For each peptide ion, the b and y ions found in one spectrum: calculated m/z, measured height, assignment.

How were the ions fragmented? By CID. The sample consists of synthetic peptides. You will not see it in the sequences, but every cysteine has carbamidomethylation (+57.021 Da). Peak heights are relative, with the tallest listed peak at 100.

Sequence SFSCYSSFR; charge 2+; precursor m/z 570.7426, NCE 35
175.119	2	y1
235.108	23	b2
322.140	15	b3
322.187	15	y2
330.161	1	y5^2
409.219	14	y3
410.176	5	y6^2
453.692	44	y7^2
482.170	8	b4
496.251	37	y4
527.227	8	y8^2
645.234	7	b5
659.315	39	y5
732.266	8	b6
819.298	25	b7
819.345	25	y6
906.377	100	y7
966.366	2	b8
1053.446	1	y8

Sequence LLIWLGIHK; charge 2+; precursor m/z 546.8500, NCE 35
227.175	39	b2
284.172	8	y2
284.184	8	y5^2
340.259	10	b3
377.224	3	y6^2
397.256	6	y3
433.766	100	y7^2
454.277	40	y4
473.797	2	b8^2
490.308	46	y8^2
526.339	22	b4
567.361	34	y5
639.423	15	b5
696.444	6	b6
753.441	100	y6
809.528	8	b7
866.525	88	y7
946.587	20	b8
979.609	4	y8

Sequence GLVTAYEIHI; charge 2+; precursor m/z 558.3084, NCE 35
171.113	3	b2
269.161	13	y2
270.181	19	b3
337.679	1	y5^2
371.229	17	b4
373.198	1	y6^2
382.245	10	y3
423.721	1	y7^2
442.266	42	b5
473.256	46	y8^2
492.761	15	b9^2
511.287	22	y4
605.329	16	b6
674.351	100	y5
734.372	8	b7
745.388	38	y6
846.436	78	y7
847.456	43	b8
945.504	14	y8
984.515	8	b9

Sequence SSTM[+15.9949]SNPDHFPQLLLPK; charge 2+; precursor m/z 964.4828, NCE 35
276.119	1	b3
357.250	11	y3
423.154	3	b4
470.334	6	y4
478.302	1	y8^2
487.188	1	b9^2
510.186	1	b5
583.418	5	y5
604.345	2	y10^2
609.248	1	b11^2
624.229	6	b6
673.278	8	b12^2
709.893	5	y12^2
711.476	8	y6
721.282	9	b7
729.820	22	b13^2
753.409	12	y13^2
786.362	41	b14^2
808.529	39	y7
826.927	5	y14^2
836.309	11	b8
842.904	24	b15^2
877.451	6	y15^2
891.430	6	b16^2
920.967	13	y16^2
955.598	62	y8
973.368	5	b9
1092.656	22	y9
1120.436	35	b10
1207.683	2	y10
1217.489	1	b11
1304.736	53	y11
1345.548	6	b12
1418.779	6	y12
1458.632	7	b13
1505.811	6	y13
1571.716	24	b14
1652.846	1	y14
1684.800	100	b15

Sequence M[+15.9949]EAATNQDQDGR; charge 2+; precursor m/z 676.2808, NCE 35
232.140	31	y2
277.085	36	b2
347.167	30	y3
348.122	66	b3
419.159	45	b4
467.205	18	y8^2
475.226	30	y4
520.207	47	b5
538.242	29	y10^2
590.253	84	y5
602.763	31	y11^2
634.250	42	b6
718.311	50	y6
762.309	31	b7
832.354	81	y7
877.336	47	b8
933.402	100	y8
1004.439	88	y9
1005.394	39	b9
1075.476	82	y10
1120.421	24	b10
1177.443	49	b11
1204.519	31	y11

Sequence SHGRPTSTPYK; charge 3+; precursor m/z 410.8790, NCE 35
147.113	5	y1
204.118	1	y3^2
219.614	1	b4^2
225.098	17	b2
254.642	1	y4^2
268.140	1	b5^2
282.120	1	b3
310.176	2	y2
318.664	2	b6^2
348.682	4	y6^2
362.180	2	b7^2
397.208	5	y7^2
412.704	1	b8^2
438.221	3	b4
461.230	8	b9^2
475.259	4	y8^2
503.769	100	y9^2
508.277	2	y4
542.762	24	b10^2
572.299	4	y10^2
595.309	1	y5
636.321	1	b6
696.356	1	y6
723.353	1	b7
793.409	1	y7
824.401	3	b8

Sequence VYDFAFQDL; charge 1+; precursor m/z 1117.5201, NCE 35
375.187	5	y3
378.166	6	b3
522.256	20	y4
525.234	7	b4
593.293	18	y5
596.271	29	b5
740.361	14	y6
743.340	64	b6
855.388	11	y7
871.398	92	b7
986.425	100	b8
1018.452	2	y8

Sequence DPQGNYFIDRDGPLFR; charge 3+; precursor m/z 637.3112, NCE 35
213.087	2	b2
218.139	1	y3^2
266.666	1	y4^2
295.176	1	y5^2
322.187	1	y2
341.146	3	b3
352.690	1	y6^2
398.167	2	b4
430.741	8	y7^2
435.271	1	y3
488.254	5	y8^2
512.210	3	b5
532.324	2	y4
589.346	9	y5
603.781	7	b10^2
618.330	15	y10^2
661.294	4	b11^2
675.273	2	b6
689.805	1	b12^2
699.862	12	y11^2
704.373	2	y6
738.331	1	b13^2
756.883	14	y12^2
785.394	100	y13^2
822.342	1	b7
849.423	26	y14^2
860.474	2	y7
868.407	1	b15^2
897.950	1	y15^2
935.426	1	b8
975.501	1	y8
1050.453	1	b9
1088.585	1	y9
1206.554	1	b10
1378.602	1	b12
1398.716	1	y11